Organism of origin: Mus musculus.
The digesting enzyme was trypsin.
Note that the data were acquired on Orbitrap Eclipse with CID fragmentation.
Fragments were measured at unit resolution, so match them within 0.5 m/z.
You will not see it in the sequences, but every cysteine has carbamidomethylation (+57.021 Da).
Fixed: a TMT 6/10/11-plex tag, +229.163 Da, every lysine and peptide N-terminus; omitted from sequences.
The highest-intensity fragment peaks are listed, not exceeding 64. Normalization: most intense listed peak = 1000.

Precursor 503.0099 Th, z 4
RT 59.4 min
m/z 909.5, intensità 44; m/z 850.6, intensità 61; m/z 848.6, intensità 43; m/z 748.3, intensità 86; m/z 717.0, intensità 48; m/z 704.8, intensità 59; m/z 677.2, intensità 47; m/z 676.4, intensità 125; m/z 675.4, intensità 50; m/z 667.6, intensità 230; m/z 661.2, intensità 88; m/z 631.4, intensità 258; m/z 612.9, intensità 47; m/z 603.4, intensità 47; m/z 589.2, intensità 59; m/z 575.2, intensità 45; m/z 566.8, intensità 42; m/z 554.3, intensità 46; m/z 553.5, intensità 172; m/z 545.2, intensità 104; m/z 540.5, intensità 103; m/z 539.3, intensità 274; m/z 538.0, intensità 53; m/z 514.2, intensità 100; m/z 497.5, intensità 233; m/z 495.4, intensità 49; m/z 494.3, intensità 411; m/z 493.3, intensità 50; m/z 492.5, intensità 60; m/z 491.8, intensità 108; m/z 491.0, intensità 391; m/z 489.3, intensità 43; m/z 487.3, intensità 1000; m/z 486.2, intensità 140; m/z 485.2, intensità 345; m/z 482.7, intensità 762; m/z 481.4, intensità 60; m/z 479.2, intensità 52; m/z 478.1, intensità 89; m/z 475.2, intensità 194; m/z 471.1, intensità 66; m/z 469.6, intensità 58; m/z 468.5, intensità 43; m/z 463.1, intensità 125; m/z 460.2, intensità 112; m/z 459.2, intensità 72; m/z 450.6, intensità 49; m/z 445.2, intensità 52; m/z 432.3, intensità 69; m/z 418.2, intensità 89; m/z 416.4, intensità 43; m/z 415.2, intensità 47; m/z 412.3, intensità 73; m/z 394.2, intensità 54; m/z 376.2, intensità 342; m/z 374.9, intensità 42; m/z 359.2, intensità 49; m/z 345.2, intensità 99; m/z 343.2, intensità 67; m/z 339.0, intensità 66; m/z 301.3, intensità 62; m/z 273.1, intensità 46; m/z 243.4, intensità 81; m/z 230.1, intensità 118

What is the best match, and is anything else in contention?
FHSM(+15.99)DELVEHYK
Estimated confidence: 99%
Other contenders: none in contention

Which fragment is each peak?
y1 at 376.2, y2 at 539.3, y3 at 676.4, y8^2 at 631.4, y9^2 at 704.8, b2 at 514.2, b7^2 at 553.5, b9^2 at 667.6, b10^3 at 491.0, y1-NH3 at 359.2, y11^3 or b11^3 at 545.2, b4 or y10^2 at 748.3, y2 isotope at 540.5, y3 isotope at 677.2

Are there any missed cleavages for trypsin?
There are none.

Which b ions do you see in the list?
b2, b7, b9 and b10.

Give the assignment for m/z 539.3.
m/z 539.3: y2, the last 2 residues (YK), charge 1+.

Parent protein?
Cytoplasmic protein NCK2 (Nck2, O55033), residues 349 to 360.